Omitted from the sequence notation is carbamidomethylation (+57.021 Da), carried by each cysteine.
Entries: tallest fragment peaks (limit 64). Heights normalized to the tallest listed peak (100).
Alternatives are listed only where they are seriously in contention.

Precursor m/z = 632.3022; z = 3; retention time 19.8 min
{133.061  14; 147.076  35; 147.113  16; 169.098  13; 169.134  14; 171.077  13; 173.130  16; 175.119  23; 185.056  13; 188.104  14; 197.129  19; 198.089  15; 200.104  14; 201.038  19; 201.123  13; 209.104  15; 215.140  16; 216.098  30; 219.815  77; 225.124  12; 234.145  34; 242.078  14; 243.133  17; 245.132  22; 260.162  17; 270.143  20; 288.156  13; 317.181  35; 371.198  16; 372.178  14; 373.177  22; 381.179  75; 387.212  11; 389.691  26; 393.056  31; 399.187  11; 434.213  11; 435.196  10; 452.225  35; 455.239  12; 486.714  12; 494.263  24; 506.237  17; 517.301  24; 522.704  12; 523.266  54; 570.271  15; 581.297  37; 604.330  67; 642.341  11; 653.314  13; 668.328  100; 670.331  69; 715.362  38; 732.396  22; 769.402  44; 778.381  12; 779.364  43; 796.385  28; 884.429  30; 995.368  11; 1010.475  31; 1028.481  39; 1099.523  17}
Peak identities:
- y1+, 147.113
- internal TV-CO, 173.130
- a2+, 188.104
- b2-H2O+, 198.089
- internal AQ, 200.104
- internal TV, 201.123
- internal HA, 209.104
- b2+, 216.098
- y2+, 234.145
- internal SSI-H2O, 270.143
- internal SSI, 288.156
- y3-CH4SO+, 317.181
- y3+, 381.179
- y7-H2O++, 389.691
- y8++, 434.213
- b4-NH3+, 435.196
- b4+, 452.225
- internal VHAF, 455.239
- y4+, 494.263
- y10++, 506.237
- y5-CH4SO+, 517.301
- b5+, 523.266
- y5+, 581.297
- y6-CH4SO+, 604.330
- b6-NH3+, 653.314
- y6+, 668.328
- b6+, 670.331
- b7+, 769.402
- y7-H2O+, 778.381
- y7-NH3+, 779.364
- y7+, 796.385
- b8+, 884.429
- b10-H2O+, 1010.475
- b10+, 1028.481
- b11+, 1099.523
Match: NTVHAFVDSGAQSSIM[Oxidation]SK
Reliability: 99%
PTMs: oxidation on M16 | Calculated mass: 1893.8891 Da | Species: Plasmodium falciparum | Measured neutral mass: 1893.885 Da | Residues the ladder does not order: N1-T2, V3-H4, S9-G10

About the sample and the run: The analysed material came from Plasmodium falciparum 3D7. Cleavage enzyme: trypsin. Which instrument and fragmentation? Q Exactive HF and HCD.